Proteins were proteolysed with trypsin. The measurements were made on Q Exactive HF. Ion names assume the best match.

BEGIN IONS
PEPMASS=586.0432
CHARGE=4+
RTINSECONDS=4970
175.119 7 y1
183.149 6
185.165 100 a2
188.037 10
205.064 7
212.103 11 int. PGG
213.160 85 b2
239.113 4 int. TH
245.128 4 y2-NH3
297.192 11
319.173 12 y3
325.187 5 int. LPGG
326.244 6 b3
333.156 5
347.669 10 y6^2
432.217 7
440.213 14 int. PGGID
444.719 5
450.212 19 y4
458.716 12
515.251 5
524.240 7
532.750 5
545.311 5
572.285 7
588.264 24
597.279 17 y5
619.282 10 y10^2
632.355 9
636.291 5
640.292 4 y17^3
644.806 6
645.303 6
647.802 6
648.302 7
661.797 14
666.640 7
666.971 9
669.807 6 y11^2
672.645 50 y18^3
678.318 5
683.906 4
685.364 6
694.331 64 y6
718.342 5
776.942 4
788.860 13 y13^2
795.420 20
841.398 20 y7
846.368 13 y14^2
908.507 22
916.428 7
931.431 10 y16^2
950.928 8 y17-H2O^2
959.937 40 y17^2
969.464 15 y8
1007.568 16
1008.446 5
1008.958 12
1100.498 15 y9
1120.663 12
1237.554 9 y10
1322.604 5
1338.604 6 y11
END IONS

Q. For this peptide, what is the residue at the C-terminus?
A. Arginine [R].

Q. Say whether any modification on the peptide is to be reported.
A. None.

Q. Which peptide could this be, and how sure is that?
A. {"LVLPGGIDTHTHMQFPFMGSR": "99%"}
Likely interfering peptide: GM[Oxidation]GGAFVLVLYDEIKK, charge 3, m/z 585.98; its peaks: b2 205.064, y5 632.355, y6 795.420, y7 908.507, y8 1007.568, y9 1120.663